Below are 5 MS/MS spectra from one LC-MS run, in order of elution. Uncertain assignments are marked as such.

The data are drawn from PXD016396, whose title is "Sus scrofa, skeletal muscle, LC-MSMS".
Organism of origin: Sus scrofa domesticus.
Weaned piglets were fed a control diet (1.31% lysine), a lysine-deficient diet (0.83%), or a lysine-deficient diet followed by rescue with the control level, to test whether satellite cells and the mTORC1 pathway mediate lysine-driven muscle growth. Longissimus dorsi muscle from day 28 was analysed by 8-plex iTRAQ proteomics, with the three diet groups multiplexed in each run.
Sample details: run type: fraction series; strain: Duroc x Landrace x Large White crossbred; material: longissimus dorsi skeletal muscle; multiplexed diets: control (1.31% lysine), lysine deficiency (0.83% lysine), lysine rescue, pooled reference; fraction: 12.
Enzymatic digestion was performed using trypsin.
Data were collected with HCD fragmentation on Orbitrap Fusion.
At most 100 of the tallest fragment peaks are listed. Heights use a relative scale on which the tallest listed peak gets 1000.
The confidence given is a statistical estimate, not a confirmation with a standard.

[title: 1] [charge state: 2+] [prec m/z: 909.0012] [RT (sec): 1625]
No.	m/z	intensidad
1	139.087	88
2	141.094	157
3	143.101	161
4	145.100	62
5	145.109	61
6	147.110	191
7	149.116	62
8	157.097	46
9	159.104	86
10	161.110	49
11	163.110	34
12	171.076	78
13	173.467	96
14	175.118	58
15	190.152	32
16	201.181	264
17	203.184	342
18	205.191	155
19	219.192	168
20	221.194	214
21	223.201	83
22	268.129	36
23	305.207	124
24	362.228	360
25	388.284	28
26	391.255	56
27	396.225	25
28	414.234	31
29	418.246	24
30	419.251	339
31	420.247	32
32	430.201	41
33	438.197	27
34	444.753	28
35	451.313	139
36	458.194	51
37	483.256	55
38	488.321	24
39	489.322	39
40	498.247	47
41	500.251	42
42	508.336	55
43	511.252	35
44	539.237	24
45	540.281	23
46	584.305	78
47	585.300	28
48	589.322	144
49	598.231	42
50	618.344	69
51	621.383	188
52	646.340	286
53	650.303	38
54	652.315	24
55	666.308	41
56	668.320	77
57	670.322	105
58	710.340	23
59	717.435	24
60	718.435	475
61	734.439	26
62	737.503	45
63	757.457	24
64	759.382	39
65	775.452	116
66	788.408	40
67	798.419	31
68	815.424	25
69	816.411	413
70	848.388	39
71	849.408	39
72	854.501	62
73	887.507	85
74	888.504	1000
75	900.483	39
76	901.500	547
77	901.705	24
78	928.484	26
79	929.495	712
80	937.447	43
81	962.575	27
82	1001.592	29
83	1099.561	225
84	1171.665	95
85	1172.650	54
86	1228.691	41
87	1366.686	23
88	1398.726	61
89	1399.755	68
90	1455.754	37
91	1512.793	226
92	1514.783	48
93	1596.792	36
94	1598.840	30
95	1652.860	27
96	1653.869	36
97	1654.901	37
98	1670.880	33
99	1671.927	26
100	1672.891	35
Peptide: [+304.2054]-GGP[+15.9949]GGP[+15.9949]GLP[+15.9949]GPP[+15.9949]GK[+304.2054]
Confidence in the match: medium
Matched peaks: 451.313 is y1; 508.336 is y2; 621.383 is y3; 718.435 is y4; 775.452 is y5; 888.504 is y6; 1001.592 is y7; 1171.665 is y9; 1228.691 is y10; 1398.726 is y12; 1455.754 is y13; 362.228 is b1; 419.251 is b2; 589.322 is b4; 646.340 is b5; 759.382 is b6; 816.411 is b7; 929.495 is b8; 1099.561 is b10; 1366.686 is b13; 798.419 is b7-H2O; 391.255 is a2; 618.344 is a5; 901.500 is a8; 900.483 is prec-NH3(2+); 171.076 is int GP[+15.9949]; 268.129 is int P[+15.9949]GP; 438.197 is int P[+15.9949]GPP[+15.9949]G

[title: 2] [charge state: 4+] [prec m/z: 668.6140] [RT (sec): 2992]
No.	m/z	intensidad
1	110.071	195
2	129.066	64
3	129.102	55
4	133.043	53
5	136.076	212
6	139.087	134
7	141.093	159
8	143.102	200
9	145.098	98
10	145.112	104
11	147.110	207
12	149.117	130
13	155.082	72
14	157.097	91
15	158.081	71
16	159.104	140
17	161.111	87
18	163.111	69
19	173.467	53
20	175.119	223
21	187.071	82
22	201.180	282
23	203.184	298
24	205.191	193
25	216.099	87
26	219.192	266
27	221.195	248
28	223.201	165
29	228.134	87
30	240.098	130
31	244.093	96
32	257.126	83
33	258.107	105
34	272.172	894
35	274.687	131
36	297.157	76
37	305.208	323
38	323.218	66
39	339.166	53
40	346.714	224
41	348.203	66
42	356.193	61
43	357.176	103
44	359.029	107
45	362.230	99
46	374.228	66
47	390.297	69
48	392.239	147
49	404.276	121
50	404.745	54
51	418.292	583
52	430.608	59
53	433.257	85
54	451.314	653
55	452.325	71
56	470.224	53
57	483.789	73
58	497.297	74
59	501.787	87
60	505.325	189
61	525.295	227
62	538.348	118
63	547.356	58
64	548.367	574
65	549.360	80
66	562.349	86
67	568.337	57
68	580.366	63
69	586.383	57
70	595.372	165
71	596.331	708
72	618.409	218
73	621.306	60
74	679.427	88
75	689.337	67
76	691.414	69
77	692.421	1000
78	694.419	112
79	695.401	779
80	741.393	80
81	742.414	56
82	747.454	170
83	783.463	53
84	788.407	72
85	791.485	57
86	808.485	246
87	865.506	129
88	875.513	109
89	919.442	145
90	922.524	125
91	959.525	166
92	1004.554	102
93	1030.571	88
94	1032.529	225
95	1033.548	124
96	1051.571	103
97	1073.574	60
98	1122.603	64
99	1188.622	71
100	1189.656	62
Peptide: [+304.2054]-GYAVLGGEAGSQEVQQVPGSK[+304.2054] via the M+2 peak
Confidence in the match: high
Mods: an iTRAQ 8-plex tag on the N-terminus and an iTRAQ 8-plex tag on K21
Matched peaks: 451.314 is y1; 538.348 is y2; 595.372 is y3; 692.421 is y4; 346.714 is y4(2+); 791.485 is y5; 362.230 is b1; 525.295 is b2; 596.331 is b3; 695.401 is b4; 808.485 is b5; 865.506 is b6; 922.524 is b7; 1051.571 is b8; 1122.603 is b9; 1030.571 is y7-NH3; 1033.548 is b8-H2O; 497.297 is a2; 568.337 is a3; 216.099 is int AGS; 228.134 is int LGG; 240.098 is int GEA-H2O; 244.093 is int GGE; 258.107 is int GEA; 339.166 is int QEV-H2O; 356.193 is int VQQ; 357.176 is int QEV; 136.076 is imm(Y)

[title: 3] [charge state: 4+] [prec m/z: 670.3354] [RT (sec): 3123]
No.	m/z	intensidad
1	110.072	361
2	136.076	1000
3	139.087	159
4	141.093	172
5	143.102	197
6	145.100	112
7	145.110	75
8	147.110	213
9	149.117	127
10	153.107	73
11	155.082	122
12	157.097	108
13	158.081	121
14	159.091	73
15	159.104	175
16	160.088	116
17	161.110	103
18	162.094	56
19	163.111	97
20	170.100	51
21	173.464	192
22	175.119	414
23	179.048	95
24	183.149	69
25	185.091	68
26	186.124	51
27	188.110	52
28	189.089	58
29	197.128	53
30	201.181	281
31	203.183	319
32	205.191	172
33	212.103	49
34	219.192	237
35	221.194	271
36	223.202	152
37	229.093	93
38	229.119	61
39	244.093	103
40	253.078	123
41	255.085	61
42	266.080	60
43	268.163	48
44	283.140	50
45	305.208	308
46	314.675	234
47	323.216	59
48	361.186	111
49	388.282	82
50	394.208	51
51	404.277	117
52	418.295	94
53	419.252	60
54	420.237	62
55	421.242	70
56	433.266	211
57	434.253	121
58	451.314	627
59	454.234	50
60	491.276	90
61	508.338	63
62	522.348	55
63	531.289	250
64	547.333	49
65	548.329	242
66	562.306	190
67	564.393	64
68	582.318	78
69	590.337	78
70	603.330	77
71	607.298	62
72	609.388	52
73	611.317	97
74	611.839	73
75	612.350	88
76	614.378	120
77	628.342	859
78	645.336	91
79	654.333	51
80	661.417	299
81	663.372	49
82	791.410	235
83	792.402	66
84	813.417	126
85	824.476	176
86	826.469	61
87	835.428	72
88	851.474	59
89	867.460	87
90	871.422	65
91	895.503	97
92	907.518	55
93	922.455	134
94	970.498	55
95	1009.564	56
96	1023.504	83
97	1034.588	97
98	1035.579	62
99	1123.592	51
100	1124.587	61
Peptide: K[+304.2054]DLYANNVMSGGTTMYPGIADR
Confidence in the match: high
Mods: an iTRAQ 8-plex tag on K1
Matched peaks: 175.119 is y1; 361.186 is y3; 531.289 is y5; 628.342 is y6; 314.675 is y6(2+); 791.410 is y7; 922.455 is y8; 1023.504 is y9; 548.329 is b2; 661.417 is b3; 824.476 is b4; 895.503 is b5; 1009.564 is b6; 1123.592 is b7; 562.306 is b7(2+); 611.839 is b8(2+); 611.317 is y6-NH3; 603.330 is b8-NH3(2+); 136.076 is imm(Y); 1124.587 is b7+i

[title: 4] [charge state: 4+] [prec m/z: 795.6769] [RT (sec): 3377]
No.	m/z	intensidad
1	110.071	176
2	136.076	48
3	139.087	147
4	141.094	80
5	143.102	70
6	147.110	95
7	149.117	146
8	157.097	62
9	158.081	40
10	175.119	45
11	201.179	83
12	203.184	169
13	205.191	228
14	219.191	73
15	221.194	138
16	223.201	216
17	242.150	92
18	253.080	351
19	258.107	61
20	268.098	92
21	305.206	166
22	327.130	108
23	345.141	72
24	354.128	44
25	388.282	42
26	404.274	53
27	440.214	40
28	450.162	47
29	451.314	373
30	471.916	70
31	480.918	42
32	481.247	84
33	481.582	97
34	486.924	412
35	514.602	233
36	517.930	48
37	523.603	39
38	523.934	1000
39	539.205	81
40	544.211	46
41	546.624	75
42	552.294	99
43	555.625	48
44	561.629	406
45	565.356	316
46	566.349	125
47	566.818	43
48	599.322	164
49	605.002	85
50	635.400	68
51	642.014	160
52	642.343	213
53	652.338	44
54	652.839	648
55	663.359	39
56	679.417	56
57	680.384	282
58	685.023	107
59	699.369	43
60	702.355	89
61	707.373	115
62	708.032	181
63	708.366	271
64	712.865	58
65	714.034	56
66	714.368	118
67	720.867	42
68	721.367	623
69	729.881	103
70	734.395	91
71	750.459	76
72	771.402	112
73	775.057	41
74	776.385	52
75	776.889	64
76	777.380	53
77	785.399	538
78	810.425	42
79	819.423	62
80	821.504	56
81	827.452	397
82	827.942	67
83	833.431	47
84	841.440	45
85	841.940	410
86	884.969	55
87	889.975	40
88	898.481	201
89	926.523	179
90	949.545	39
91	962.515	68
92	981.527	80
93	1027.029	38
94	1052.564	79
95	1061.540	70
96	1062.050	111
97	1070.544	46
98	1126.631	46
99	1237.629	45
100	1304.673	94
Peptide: [+304.2054]-SNIDRLEGDHQLLQESLVFDNK[+304.2054] via the M+1 peak
Confidence in the match: high
Mods: an iTRAQ 8-plex tag on the N-terminus and an iTRAQ 8-plex tag on K22
Matched peaks: 451.314 is y1; 565.356 is y2; 680.384 is y3; 827.452 is y4; 926.523 is y5; 1126.631 is y7; 734.395 is b4; 566.818 is b7(2+); 1304.673 is b9; 652.839 is b9(2+); 721.367 is b10(2+); 481.247 is b10(3+); 785.399 is b11(2+); 523.934 is b11(3+); 841.940 is b12(2+); 561.629 is b12(3+); 898.481 is b13(2+); 599.322 is b13(3+); 962.515 is b14(2+); 642.014 is b14(3+); 1027.029 is b15(2+); 685.023 is b15(3+); 1070.544 is b16(2+); 714.034 is b16(3+); 663.359 is y3-NH3; 810.425 is y4-NH3; 776.385 is b11-H2O(2+); 776.889 is b11-NH3(2+); 833.431 is b12-NH3(2+); 889.975 is b13-NH3(2+); 1061.540 is b16-H2O(2+); 242.150 is int QL; 258.107 is int QE; 327.130 is int QES-H2O; 345.141 is int QES; 110.071 is imm(H); 481.582 is b10(3+)+i; 642.343 is b14(3+)+i; 714.368 is b16(3+)+i; 1062.050 is b16-H2O(2+)+i

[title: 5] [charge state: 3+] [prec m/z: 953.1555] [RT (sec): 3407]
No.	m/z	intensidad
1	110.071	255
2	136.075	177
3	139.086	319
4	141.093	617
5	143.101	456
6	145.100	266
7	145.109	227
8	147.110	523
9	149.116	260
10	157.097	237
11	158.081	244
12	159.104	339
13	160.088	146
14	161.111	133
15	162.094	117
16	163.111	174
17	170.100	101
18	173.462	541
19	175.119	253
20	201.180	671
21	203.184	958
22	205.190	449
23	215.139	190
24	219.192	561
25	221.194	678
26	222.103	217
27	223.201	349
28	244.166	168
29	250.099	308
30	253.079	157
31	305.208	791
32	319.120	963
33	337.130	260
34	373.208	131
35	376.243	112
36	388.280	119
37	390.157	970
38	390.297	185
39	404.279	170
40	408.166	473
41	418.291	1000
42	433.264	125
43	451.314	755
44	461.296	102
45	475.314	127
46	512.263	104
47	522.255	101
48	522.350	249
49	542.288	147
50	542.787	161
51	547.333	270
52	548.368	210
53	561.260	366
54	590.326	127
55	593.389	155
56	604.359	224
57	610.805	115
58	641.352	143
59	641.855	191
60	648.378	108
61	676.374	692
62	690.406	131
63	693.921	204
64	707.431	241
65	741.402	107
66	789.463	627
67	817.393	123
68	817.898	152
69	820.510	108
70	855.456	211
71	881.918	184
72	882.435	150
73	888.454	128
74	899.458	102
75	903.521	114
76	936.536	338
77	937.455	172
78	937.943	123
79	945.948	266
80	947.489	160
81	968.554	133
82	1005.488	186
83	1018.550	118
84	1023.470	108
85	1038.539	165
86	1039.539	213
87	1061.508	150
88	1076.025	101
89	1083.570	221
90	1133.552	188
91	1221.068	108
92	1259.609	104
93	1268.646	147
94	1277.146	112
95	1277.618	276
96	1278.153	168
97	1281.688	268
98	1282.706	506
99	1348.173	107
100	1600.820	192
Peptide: [+304.2054]-LGEHNIDVLEGNEQFINAAK[+304.2054] + a potassium ion in place of a proton (+37.956 Da) (site open)
Confidence in the match: fairly high
Matched peaks: 451.314 is y1; 522.350 is y2; 593.389 is y3; 707.431 is y4; 820.510 is y5; 418.291 is b1; 475.314 is b2; 604.359 is b3; 855.456 is b5; 968.554 is b6; 1083.570 is b7; 542.288 is b7(2+); 648.378 is b9(2+); 741.402 is b11(2+); 881.918 is b13(2+); 945.948 is b14(2+); 1076.025 is b16(2+); 690.406 is y4-NH3; 390.297 is a1; 947.489 is prec-NH3(3+); 110.071 is imm(H); 542.787 is b7(2+)+i